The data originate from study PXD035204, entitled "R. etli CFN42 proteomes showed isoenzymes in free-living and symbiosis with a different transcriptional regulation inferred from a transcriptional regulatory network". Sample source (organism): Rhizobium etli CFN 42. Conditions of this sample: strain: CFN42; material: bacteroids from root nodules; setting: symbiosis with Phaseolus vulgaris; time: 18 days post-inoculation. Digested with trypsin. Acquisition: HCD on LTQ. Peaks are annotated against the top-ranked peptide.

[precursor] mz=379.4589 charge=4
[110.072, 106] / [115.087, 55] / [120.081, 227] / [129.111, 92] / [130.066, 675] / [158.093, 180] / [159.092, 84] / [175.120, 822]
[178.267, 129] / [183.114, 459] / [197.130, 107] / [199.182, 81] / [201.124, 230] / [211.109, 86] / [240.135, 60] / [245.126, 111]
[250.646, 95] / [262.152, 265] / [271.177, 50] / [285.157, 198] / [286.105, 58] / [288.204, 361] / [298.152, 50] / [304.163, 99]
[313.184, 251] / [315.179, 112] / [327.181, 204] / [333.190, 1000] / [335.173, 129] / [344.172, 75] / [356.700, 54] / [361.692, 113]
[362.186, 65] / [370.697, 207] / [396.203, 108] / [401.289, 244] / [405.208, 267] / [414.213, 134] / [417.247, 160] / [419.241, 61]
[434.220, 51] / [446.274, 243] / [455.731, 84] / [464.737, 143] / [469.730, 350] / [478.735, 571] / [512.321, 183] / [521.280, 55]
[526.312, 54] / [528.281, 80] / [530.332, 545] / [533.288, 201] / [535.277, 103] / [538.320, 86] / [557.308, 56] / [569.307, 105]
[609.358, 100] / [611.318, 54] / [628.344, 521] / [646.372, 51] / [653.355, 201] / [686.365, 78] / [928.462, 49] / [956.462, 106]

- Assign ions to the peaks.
  110.072 imm H, 158.093 y1-NH3, 175.120 y1, 197.130 internal VP, 245.126 y2-NH3, 262.152 y2, 271.177 y5-H2O++, 315.179 y3-H2O, 327.181 b5++, 333.190 y3, 361.692 b6-H2O++, 362.186 b6-NH3++, 370.697 b6++, 405.208 b7-H2O++, 414.213 b7++, 419.241 b3, 446.274 y4, 469.730 b8-H2O++, 478.735 b8++, 535.277 b9++, 653.355 b5, 928.462 a8, 956.462 b8

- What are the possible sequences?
  YRVPHSSELLASR
Confidence: 0.99